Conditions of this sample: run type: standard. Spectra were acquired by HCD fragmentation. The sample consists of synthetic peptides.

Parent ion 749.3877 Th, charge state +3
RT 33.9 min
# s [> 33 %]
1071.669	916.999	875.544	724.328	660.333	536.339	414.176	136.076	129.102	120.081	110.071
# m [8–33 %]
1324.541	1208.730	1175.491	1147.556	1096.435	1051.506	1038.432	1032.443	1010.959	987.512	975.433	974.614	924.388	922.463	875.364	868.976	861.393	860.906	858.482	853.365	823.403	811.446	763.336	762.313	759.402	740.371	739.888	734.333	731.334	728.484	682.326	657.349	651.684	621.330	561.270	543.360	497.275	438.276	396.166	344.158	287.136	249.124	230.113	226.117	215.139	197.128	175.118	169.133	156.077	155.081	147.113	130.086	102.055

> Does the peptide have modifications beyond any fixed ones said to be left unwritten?
Nope.

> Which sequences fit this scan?
1. FEHPNSYYHPVFGKAILAR (99%)

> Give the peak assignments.
1071.67 [y10+]; 110.07 [imm H]; 917.00 [y16++]; 875.54 [y8+]; 414.18 [b3+]; 536.34 [y10++]; 136.08 [imm Y]; 120.08 [imm F]; 728.48 [y7+]; 657.35 [y17+++]; 1038.43 [b8+]; 175.12 [y1+]; 169.13 [int. PV-CO]; 197.13 [int. PV]; 1208.73 [y11+]; 974.61 [y9+]; 543.36 [y5+]; 438.28 [y8++]; 396.17 [b3-H2O+]; 102.06 [imm E]; 1175.49 [b9+]; 811.45 [y14++]; 249.12 [a2+]; 875.36 [b7+]